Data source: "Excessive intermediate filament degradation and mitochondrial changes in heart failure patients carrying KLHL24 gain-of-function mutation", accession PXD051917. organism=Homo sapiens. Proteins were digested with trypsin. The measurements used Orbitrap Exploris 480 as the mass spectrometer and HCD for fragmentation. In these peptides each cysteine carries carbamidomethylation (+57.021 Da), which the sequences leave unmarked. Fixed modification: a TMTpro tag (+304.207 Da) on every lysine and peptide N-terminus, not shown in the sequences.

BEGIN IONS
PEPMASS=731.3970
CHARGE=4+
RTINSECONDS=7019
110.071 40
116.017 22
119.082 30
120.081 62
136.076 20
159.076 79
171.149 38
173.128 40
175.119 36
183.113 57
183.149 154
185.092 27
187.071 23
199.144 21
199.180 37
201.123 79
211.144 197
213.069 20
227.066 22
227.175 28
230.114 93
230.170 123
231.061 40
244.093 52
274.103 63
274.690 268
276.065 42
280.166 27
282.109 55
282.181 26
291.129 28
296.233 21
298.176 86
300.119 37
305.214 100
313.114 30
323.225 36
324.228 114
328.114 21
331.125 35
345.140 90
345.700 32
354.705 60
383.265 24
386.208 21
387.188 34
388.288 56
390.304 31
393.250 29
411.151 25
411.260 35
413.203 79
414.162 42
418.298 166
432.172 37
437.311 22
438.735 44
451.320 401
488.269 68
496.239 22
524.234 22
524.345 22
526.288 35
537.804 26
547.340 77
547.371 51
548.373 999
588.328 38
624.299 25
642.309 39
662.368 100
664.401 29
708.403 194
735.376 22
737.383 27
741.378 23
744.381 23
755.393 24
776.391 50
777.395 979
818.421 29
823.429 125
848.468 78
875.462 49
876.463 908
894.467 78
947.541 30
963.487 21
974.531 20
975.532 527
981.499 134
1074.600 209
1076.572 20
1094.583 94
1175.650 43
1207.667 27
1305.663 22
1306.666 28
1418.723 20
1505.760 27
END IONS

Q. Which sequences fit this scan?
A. IEDDVVVTQDSPLILSADCPK (0.99)

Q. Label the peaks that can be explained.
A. y(1)+ at 451.320, y(2)+ at 548.373, y(2)++ at 274.690, y(3)+ at 708.403, y(3)++ at 354.705, y(4)+ at 823.429, y(5)+ at 894.467, y(6)+ at 981.499, y(7)+ at 1094.583, y(8)+ at 1207.667, y(15)++ at 974.531, b(1)+ at 418.298, b(2)+ at 547.340, b(3)+ at 662.368, b(4)+ at 777.395, b(5)+ at 876.463, b(6)+ at 975.532, b(7)+ at 1074.600, b(8)+ at 1175.650, b(10)+ at 1418.723, b(11)+ at 1505.760, y(5)-H2O++ at 438.735, y(6)-H2O+ at 963.487, y(7)-H2O+ at 1076.572, a(1)+ at 390.304, a(5)+ at 848.468, a(6)+ at 947.541, int. SA at 159.076, int. VV-CO at 171.149, int. VT-CO at 173.128, int. VT-H2O at 183.113, int. PL-CO at 183.149, int. SP at 185.092, int. AD at 187.071, int. VV at 199.144, int. LI-CO at 199.180, int. VT at 201.123, int. PL at 211.144, int. LI at 227.175, int. TQ at 230.114, int. DD at 231.061, int. QD at 244.093, int. SAD at 274.103, int. DC at 276.065, int. SPL-H2O at 280.166, int. DSP-H2O at 282.109, int. SPL at 298.176, int. DSP at 300.119, int. QDS-H2O at 313.114, int. PLI at 324.228, int. QDS at 331.125, int. TQD at 345.140, int. LSAD at 387.188, int. SPLI at 411.260, int. DSPL at 413.203, int. TQDS at 432.172, int. PLIL at 437.311, int. PLILS at 524.345, intact tag at 305.214

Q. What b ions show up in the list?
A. b1, b2, b3, b4, b5, b6, b7, b8, b10 and b11.